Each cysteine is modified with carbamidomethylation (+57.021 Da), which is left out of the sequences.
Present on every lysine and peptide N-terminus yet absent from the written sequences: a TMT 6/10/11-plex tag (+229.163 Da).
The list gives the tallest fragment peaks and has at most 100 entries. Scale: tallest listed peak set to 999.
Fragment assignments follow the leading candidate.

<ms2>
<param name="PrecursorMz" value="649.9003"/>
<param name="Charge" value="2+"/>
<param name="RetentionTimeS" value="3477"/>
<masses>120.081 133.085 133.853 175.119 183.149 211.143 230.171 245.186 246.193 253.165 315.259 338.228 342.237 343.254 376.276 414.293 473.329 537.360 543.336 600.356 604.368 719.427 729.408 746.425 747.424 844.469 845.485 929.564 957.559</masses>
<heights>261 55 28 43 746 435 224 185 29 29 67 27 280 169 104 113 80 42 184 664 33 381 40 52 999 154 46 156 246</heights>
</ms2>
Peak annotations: 120.081 [immonium F] | 183.149 [int(PL-CO)] | 211.143 [int(PL)] | 230.171 [cleaved tag] | 245.186 [y2] | 315.259 [a1] | 342.237 [y3] | 343.254 [b1] | 414.293 [b2] | 543.336 [b3] | 600.356 [b4] | 719.427 [a5] | 729.408 [b5-H2O] | 747.424 [b5] | 844.469 [b6] | 929.564 [a7] | 957.559 [b7]
Match: LAEGFPLPLL [99%]
Mods: only the fixed ones
Monoisotopic mass: 1297.7849 Da
Precursor mass error: +0.9 ppm
Share of listed intensity explained: 90%
Bond coverage: 8 of 9
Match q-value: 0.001
Protein: Lipopolysaccharide-binding protein (LBP, P18428)
Protein positions: 444-453
Protein's organism: Homo sapiens
Precursor neutral mass: 1297.786 Da
Order taken from the database: none

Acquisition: Sampled organism(s): Homo sapiens. Sample details: material: vitreous humor. Digestion of the proteins employed trypsin. The fragmentation method was HCD, and the measurements were made on Orbitrap Exploris 480.